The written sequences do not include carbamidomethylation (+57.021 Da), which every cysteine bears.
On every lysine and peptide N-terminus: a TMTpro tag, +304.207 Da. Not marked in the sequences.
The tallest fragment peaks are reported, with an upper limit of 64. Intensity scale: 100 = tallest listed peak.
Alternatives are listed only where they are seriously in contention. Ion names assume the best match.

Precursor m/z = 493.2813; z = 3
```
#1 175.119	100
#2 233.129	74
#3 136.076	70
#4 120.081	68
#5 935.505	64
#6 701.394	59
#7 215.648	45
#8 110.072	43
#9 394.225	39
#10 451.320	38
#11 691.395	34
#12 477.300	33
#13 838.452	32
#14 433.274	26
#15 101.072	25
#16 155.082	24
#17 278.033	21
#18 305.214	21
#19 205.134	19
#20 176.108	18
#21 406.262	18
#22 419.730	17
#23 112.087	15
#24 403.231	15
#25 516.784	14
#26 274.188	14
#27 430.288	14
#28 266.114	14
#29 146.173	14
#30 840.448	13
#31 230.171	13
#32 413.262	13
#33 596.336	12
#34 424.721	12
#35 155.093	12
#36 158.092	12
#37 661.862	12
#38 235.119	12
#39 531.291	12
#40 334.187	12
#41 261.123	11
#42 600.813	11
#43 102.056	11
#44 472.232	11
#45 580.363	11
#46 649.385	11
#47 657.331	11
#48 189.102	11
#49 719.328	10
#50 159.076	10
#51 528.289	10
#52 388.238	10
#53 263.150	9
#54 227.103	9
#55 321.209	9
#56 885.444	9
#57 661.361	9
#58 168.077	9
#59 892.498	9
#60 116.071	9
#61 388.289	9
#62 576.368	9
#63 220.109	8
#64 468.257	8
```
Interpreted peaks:
m/z 175.119: y1 +R
m/z 430.288: y3 +VR
m/z 215.648: y3++
m/z 394.225: y6++ +IED
m/z 406.262: b1 +T
m/z 477.300: b2 +A
m/z 576.368: b3 +V
m/z 691.395: b4 +D
m/z 158.092: y1-NH3
m/z 413.262: y3-NH3
m/z 528.289: y4-NH3
m/z 657.331: y5-NH3
m/z 885.444: y7-NH3
m/z 102.056: immonium E
m/z 112.087: immonium R-NH3
m/z 305.214: whole tag
Hits:
1. TAVDIEDVRR, 0.99
Mods: only the fixed ones; Elemental formula: C56[13C]7H109N17[15N]2O21; Calculated monoisotopic mass: 1476.8221 Da; Error: -0.0 ppm; Explained intensity: 29%; Bond coverage: 6 of 9; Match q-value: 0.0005

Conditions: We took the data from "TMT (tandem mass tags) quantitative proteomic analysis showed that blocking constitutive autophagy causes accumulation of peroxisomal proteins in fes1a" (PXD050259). The sample was prepared from Arabidopsis thaliana. Sample conditions: material: seedlings; medium: MS solid medium. The peptides come from proteins digested with trypsin. Fragmentation by HCD; spectra measured on Q Exactive HF.